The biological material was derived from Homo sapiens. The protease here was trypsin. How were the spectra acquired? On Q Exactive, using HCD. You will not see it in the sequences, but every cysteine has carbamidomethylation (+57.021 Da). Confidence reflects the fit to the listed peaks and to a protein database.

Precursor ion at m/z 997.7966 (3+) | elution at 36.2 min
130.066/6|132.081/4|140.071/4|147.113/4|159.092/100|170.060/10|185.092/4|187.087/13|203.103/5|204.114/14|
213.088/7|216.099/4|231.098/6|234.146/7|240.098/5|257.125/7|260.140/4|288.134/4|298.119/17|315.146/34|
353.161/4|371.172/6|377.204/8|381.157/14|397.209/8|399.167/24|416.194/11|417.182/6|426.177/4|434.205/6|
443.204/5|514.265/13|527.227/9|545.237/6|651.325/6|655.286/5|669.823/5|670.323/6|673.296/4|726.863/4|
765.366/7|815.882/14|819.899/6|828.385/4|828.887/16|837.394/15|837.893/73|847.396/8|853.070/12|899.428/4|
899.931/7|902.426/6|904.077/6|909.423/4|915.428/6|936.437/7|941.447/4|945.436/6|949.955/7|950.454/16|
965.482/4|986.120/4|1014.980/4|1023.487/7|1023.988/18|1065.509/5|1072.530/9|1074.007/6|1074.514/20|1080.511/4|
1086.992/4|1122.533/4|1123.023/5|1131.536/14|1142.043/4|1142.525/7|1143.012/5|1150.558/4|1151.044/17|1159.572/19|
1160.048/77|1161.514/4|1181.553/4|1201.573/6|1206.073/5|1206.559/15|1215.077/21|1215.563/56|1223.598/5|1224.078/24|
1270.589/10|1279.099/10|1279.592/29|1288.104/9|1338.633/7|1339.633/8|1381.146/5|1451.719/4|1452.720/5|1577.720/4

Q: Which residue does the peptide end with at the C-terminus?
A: Lysine, K.

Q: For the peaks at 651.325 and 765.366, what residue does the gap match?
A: Delta = 114.041; match: asparagine (N) (residue mass 114.043).

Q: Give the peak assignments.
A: y1 (147.113), immonium W (159.092), a2 (203.103), b2-H2O (213.088), b2 (231.098), int QQ (257.125), int TW-CO (260.140), int TW (288.134), int WQ (315.146), y3 (377.204), b3-H2O (399.167), int TWQ (416.194), b3 (417.182), y7-NH3++ (443.204), y4 (514.265), b4-H2O (527.227), b4 (545.237), y5 (651.325), b5-H2O (655.286), y11++ (669.823), y11++ M+1 (670.323), b5 (673.296), y6 (765.366), y15++ (899.428), y15++ M+1 (899.931), y7 (902.426), y16-NH3++ (941.447), y16++ (949.955), y17-NH3++ (1014.980), y17++ (1023.487), y18-NH3++ (1065.509), y9 (1072.530), y18++ (1074.007), y19-NH3++ (1123.023), y19++ (1131.536), y10 (1201.573), y21-NH3++ (1215.563), y21++ (1224.078), y22-H2O++ (1279.099), y22-NH3++ (1279.592), y22++ (1288.104), y11 (1338.633), y11 M+1 (1339.633), y23++ (1381.146), y12 (1451.719), y12 M+1 (1452.720)

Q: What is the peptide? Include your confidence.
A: ETWQQGN[+0.9840]TFTCSVLHEGLHNHHTEK (prob. 0.85)

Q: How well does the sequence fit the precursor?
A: The calculated m/z is 997.7861, so the error is +10.5 ppm.

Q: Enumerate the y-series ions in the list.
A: y1, y3, y4, y5, y6, y7, y9, y10, y11, y12, y15, y16, y17, y18, y19, y21, y22 and y23.